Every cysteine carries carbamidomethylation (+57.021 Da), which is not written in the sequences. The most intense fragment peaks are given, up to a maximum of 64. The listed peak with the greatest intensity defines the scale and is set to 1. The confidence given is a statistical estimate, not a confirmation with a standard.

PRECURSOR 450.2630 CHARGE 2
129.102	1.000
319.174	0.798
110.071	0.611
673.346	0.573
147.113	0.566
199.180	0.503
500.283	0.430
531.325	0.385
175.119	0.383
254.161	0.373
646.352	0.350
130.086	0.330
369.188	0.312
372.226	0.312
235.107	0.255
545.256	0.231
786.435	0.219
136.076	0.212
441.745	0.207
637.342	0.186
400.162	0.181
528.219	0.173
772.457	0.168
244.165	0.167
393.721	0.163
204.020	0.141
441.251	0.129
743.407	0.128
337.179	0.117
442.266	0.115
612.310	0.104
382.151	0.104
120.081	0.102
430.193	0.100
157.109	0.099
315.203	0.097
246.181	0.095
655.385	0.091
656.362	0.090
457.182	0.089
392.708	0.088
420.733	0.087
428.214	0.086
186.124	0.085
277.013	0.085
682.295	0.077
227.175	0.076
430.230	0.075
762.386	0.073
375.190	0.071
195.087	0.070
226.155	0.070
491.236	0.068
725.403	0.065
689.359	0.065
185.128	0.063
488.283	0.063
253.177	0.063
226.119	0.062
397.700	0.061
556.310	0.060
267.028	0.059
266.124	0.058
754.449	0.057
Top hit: LLKDDAPK
Estimated confidence: 99%
Modified residues: none; Chemical formula: C40H70N10O13; Theoretical neutral mass: 898.5124 Da; Precursor error: -1.0 ppm; Share of listed intensity explained: 35%
Peak identities:
y1-H2O: 129.102
y1-NH3: 130.086
y1: 147.113
a2: 199.180
y2-H2O: 226.155
b2: 227.175
y2: 244.165
y3: 315.203
y6++: 337.179
y7++: 393.721
int. KDDA: 430.193
y4: 430.230
y5: 545.256
b6: 656.362
y6: 673.346
y7: 786.435
Probable co-eluting peptide: RPDGSVIR (2+, m/z 450.25): y1 175.119, b2 254.161, b3 369.188, y5 531.325, b6 612.310, y6 646.352, y7 743.407

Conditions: Cleaved with trypsin. The instrument was Orbitrap Exploris 480, and the fragmentation method was HCD.